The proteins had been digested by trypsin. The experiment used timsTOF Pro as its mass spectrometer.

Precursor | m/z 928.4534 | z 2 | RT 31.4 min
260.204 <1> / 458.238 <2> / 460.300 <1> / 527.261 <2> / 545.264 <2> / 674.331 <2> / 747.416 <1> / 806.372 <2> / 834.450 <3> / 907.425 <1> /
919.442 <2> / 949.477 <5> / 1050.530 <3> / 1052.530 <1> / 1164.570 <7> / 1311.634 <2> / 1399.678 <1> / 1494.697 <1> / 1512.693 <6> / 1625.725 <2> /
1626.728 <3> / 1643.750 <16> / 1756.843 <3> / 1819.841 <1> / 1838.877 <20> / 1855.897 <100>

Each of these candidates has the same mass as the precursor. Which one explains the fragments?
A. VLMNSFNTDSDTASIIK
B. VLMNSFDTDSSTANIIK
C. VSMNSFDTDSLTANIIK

A

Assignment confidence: almost certain, 99%
Ions assigned: 458.238 [b4], 527.261 [b5-18], 545.264 [b5], 674.331 [b6-18], 747.416 [y7], 806.372 [b7], 834.450 [y8], 907.425 [b8], 919.442 [precursor-18^2], 949.477 [y9], 1050.530 [y10], 1164.570 [y11], 1311.634 [y12], 1494.697 [y14-18], 1512.693 [y14], 1625.725 [y15-18], 1626.728 [y15-17], 1643.750 [y15], 1756.843 [y16], 1855.897 [precursor]